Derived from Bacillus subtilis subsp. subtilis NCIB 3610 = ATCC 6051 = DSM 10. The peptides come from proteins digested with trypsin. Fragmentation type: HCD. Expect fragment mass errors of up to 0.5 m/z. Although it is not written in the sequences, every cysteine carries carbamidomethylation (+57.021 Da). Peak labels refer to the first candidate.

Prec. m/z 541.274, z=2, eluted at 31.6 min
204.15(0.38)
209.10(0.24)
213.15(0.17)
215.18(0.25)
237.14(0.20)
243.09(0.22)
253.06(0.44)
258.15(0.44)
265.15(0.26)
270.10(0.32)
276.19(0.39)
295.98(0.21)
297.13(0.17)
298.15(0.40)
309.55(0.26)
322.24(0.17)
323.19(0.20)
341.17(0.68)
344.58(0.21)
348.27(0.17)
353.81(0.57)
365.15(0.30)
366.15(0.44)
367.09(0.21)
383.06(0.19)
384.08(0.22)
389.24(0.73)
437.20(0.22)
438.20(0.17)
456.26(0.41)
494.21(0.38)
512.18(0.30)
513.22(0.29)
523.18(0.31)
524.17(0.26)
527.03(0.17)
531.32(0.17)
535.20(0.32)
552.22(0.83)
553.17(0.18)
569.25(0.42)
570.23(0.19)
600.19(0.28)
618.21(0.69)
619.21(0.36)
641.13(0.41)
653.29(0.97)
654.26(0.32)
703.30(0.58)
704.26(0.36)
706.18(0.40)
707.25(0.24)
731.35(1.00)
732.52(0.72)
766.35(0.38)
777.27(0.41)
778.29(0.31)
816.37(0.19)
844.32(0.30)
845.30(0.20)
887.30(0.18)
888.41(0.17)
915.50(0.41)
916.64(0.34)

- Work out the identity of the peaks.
  m/z 276.19: y2
m/z 389.24: y3
m/z 552.22: y4
m/z 653.29: y5
m/z 766.35: y6
m/z 512.18: b5-H2O
m/z 553.17: y4 isotope
m/z 654.26: y5 isotope

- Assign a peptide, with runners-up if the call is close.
  - EGELTYLEK (0.99)

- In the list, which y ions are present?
  y2, y3, y4, y5 and y6.